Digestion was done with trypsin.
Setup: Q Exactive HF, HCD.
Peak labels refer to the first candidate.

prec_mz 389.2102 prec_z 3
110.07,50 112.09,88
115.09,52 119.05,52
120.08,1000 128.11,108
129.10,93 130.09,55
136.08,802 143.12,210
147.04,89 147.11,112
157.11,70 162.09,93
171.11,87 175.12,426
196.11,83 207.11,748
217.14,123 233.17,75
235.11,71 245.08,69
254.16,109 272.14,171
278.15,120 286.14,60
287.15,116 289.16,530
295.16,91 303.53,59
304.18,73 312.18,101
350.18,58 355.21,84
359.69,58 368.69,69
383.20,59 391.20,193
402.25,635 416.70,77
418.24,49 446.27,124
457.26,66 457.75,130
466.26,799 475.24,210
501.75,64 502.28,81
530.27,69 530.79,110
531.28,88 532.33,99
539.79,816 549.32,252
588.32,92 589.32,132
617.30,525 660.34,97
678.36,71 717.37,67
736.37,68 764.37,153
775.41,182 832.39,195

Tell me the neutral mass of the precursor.
Evaluating 3 × (m/z − 1.00728) gives 1164.609 Da.

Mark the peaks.
y1 +R 175.12
y2 +N 289.16
y3 +L 402.25
y4 +F 549.32
y5 +E 678.36
y6 +P 775.41
y7++ +R 466.26
y8++ +F 539.79
b2 +SF 235.11
b3 +R 391.20
b3++ 196.11
b5 +PE 617.30
b6 +F 764.37
y1-H2O 157.11
y2-NH3 272.14
y5-H2O 660.34
y7-H2O++ 457.26
y7-NH3++ 457.75
y8-H2O++ 530.79
y8-NH3++ 531.28
a2 207.11
a6 736.37
parent-H2O+++ 383.20
internal RP 254.16
internal FR 304.18
internal FRPE 530.27
imm R-NH3 112.09
imm F 120.08

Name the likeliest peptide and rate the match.
- SFRPEFLNR: 99%